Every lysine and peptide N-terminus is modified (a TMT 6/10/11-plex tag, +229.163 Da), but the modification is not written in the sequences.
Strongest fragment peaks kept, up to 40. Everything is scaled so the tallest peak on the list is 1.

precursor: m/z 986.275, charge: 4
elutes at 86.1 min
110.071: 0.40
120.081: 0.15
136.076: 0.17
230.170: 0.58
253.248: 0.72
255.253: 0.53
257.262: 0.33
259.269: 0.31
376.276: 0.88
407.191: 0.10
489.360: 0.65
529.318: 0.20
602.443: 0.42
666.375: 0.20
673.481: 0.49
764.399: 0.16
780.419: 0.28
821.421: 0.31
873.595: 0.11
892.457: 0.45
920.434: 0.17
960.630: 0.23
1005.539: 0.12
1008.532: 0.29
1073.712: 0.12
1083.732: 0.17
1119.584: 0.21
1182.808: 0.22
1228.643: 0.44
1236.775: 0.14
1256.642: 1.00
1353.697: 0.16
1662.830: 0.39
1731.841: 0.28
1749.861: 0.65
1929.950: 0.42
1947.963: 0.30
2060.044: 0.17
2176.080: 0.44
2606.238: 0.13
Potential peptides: {"MFAGAGGALGGHPPPDSPTLDSSEQVYISSLALLK": "99%"}
Formula: C171[13C]8H283N41[15N]2O54S | Calculated monoisotopic mass: 3941.0650 Da | Share of listed intensity explained: 72% | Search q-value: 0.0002 | Species: Pisum sativum
Peak labels:
- y1, 376.276
- y2, 489.360
- y3, 602.443
- y4, 673.481
- y6, 873.595
- y7, 960.630
- y8, 1073.712
- y9, 1236.775
- b6, 764.399
- b7, 821.421
- b8, 892.457
- b9, 1005.539
- b11, 1119.584
- b12, 1256.642
- b13, 1353.697
- b16, 1662.830
- b17, 1749.861
- b19, 1947.963
- b21, 2176.080
- b17-H2O, 1731.841
- b19-H2O, 1929.950
- a12, 1228.643
- internal PPPD, 407.191
- H immonium, 110.071
- F immonium, 120.081
- Y immonium, 136.076
- cleaved tag, 230.170

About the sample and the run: The sample is from Lathyrus oleraceus subsp. oleraceus. Conditions of this sample: material: seed protein isolate. Proteolysis: trypsin. What were the spectra measured on? Q Exactive.